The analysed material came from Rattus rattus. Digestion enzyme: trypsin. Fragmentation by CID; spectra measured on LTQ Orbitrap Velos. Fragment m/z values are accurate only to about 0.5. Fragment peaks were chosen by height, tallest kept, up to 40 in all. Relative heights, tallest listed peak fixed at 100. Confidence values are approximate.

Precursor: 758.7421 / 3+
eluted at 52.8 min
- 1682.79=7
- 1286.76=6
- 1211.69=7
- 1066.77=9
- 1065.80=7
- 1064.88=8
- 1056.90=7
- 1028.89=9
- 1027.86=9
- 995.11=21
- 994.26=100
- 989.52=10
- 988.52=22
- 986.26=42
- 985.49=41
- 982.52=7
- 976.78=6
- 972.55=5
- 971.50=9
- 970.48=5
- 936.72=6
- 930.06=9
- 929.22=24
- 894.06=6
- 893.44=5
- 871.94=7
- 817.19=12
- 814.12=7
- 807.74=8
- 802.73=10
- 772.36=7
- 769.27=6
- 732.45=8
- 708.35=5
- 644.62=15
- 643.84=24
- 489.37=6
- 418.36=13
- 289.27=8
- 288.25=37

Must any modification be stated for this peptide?
Modified: yes (an iTRAQ 8-plex tag on the N-terminus and an iTRAQ 8-plex tag on K4).

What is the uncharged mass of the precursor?
Mass (neutral) 2273.204 Da, computed as (m/z − 1.00728) × 3.

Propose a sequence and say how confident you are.
(itraq8)-IASK(itraq8)YDQQAEEDLR
Estimated probability: 99%

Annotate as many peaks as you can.
994.26 (b12²⁺), 985.49 (b12-H2O²⁺ or b12-NH3²⁺), 288.25 (y2), 643.84 (b6²⁺), 929.22 (y13²⁺), 988.52 (y8), 418.36 (b1), 989.52 (y8 isotope), 971.50 (y8-NH3), 807.74 (b9²⁺), 732.45 (y6), 772.36 (b8²⁺), 871.94 (b10²⁺), 1286.76 (b6), 936.72 (b11²⁺), 489.37 (b2), 970.48 (y8-H2O), 708.35 (b7²⁺), 893.44 (y12²⁺), 972.55 (y8-NH3 isotope)

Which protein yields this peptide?
Calponin-3 (Cnn3, P37397, Rattus norvegicus), residues 20 to 33; the same sequence is also encoded elsewhere (other genes: 1).